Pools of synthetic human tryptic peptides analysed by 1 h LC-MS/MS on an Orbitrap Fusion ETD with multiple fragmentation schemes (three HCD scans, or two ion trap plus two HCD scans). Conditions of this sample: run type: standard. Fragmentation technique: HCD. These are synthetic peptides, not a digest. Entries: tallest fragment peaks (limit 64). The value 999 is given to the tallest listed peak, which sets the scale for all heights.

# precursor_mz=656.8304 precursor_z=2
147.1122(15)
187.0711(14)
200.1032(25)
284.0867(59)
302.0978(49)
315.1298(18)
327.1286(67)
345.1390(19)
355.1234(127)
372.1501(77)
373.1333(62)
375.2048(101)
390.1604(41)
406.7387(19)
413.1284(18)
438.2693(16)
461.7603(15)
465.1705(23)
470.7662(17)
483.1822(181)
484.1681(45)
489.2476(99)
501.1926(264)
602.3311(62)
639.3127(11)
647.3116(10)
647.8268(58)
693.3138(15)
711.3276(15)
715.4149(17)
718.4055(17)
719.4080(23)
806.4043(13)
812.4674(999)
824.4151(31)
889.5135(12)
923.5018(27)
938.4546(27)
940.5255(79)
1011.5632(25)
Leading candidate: EGDAQPILNPMK [0.99]
PTMs: none
Matched intensity: 92%
Measured neutral mass: 1311.646 Da
Stretches of unproven order: E1-G2, P10-M11
Peak assignments: y1 at 147.1122 | b2 at 187.0711 | AQ internal at 200.1032 | b3-H2O at 284.0867 | b3 at 302.0978 | DAQ internal at 315.1298 | a4 at 345.1390 | b4-H2O at 355.1234 | GDAQ internal at 372.1501 | b4 at 373.1333 | y3 at 375.2048 | y7²⁺ at 406.7387 | PILN internal at 438.2693 | y8²⁺ at 470.7662 | b5-H2O at 483.1822 | b5-NH3 at 484.1681 | y4 at 489.2476 | b5 at 501.1926 | y5 at 602.3311 | parent-H2O²⁺ at 647.8268 | b7-H2O at 693.3138 | b7 at 711.3276 | y6 at 715.4149 | b8-H2O at 806.4043 | y7 at 812.4674 | b8 at 824.4151 | y8-NH3 at 923.5018 | b9 at 938.4546 | y8 at 940.5255 | y9 at 1011.5632